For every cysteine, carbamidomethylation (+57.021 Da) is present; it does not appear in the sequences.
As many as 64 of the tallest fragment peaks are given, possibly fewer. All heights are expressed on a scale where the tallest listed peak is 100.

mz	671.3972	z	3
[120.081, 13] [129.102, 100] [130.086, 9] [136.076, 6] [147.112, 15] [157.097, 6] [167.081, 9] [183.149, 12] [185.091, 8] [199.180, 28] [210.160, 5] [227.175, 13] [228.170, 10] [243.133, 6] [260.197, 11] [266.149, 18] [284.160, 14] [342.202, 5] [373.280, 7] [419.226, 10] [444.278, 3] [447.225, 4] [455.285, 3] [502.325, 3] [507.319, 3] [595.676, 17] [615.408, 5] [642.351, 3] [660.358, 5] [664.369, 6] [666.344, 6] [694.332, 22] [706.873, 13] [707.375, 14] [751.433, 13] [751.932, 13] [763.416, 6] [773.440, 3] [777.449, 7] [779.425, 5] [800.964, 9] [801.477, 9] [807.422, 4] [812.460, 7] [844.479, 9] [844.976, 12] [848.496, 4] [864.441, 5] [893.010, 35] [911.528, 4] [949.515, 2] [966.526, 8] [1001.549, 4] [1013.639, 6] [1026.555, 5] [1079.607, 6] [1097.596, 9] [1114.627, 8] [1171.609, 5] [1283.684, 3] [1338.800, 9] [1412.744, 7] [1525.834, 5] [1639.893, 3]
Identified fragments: 147.112 is y1 +K | 260.197 is y2 +L | 373.280 is y3 +L | 502.325 is y4 +E | 615.408 is y5 +I | 1013.639 is y8 +RLE | 507.319 is y8++ | 1338.800 is y11 +PLD | 751.433 is y12++ +Y | 800.964 is y13++ +V | 844.479 is y14++ +S | 893.010 is y15++ +P | 595.676 is y15+++ | 228.170 is b2 +KV | 1639.893 is b14 | 129.102 is y1-H2O | 130.086 is y1-NH3 | 210.160 is b2-H2O | 266.149 is VPS-H2O internal | 284.160 is VPS internal | 447.225 is PSVY internal | 136.076 is imm. Y | 751.932 is y12++ isotope | 844.976 is y14++ isotope
Best candidate: KVPSVYPLDRLEIELLK (confidence 0.99)
Modified residues: none; Theoretical neutral mass: 2011.1718 Da; Intensity explained: 53%; Species: Homo sapiens

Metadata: Organism of origin: Homo sapiens. Method used for fragmentation: HCD.